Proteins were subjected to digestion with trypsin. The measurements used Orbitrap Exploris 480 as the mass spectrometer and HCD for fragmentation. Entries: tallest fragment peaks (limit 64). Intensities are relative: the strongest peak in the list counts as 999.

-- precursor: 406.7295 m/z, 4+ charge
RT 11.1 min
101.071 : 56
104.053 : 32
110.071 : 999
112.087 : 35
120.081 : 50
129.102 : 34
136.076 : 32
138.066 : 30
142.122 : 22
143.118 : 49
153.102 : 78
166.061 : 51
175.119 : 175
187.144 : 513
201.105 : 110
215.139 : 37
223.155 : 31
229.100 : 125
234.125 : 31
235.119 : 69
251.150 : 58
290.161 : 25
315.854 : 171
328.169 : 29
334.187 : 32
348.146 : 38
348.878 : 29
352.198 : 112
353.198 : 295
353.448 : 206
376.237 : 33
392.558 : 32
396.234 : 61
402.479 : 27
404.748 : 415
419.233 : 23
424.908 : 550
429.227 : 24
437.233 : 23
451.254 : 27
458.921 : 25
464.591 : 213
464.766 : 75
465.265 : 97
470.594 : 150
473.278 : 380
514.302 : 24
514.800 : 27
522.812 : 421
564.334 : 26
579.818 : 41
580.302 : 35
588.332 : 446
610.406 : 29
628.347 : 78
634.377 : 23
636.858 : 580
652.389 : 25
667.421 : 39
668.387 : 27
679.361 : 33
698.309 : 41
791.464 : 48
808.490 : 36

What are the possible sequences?
TLHPMVHGGLLHRR
Estimated confidence: very strong

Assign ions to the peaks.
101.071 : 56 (n/a)
104.053 : 32 (Imm-M)
110.071 : 999 (Imm-H)
112.087 : 35 (Imm-R-NH3)
120.081 : 50 (n/a)
129.102 : 34 (n/a)
136.076 : 32 (n/a)
138.066 : 30 (n/a)
142.122 : 22 (n/a)
143.118 : 49 (n/a)
153.102 : 78 (n/a)
166.061 : 51 (n/a)
175.119 : 175 (y1)
187.144 : 513 (a2)
201.105 : 110 (internal PM-CO)
215.139 : 37 (b2)
223.155 : 31 (internal LH-CO)
229.100 : 125 (internal PM)
234.125 : 31 (n/a)
235.119 : 69 (internal HP)
251.150 : 58 (internal LH)
290.161 : 25 (n/a)
315.854 : 171 (y8+++)
328.169 : 29 (internal PMV)
334.187 : 32 (b3-H2O)
348.146 : 38 (n/a)
348.878 : 29 (y9+++)
352.198 : 112 (b3)
353.198 : 295 (y12++++)
353.448 : 206 (y12++++ iso1)
376.237 : 33 (y6++)
392.558 : 32 (y10+++)
396.234 : 61 (y7-NH3++)
402.479 : 27 (prec-NH3++++)
404.748 : 415 (y7++)
419.233 : 23 (n/a)
424.908 : 550 (y11+++)
429.227 : 24 (n/a)
437.233 : 23 (n/a)
451.254 : 27 (y3-NH3)
458.921 : 25 (n/a)
464.591 : 213 (n/a)
464.766 : 75 (y8-NH3++)
465.265 : 97 (n/a)
470.594 : 150 (y12+++)
473.278 : 380 (y8++)
514.302 : 24 (y9-NH3++)
514.800 : 27 (y9-NH3++ iso1)
522.812 : 421 (y9++)
564.334 : 26 (y4-NH3)
579.818 : 41 (y10-NH3++)
580.302 : 35 (n/a)
588.332 : 446 (y10++)
610.406 : 29 (n/a)
628.347 : 78 (y11-NH3++)
634.377 : 23 (n/a)
636.858 : 580 (y11++)
652.389 : 25 (n/a)
667.421 : 39 (n/a)
668.387 : 27 (n/a)
679.361 : 33 (b6)
698.309 : 41 (n/a)
791.464 : 48 (y7-NH3)
808.490 : 36 (y7)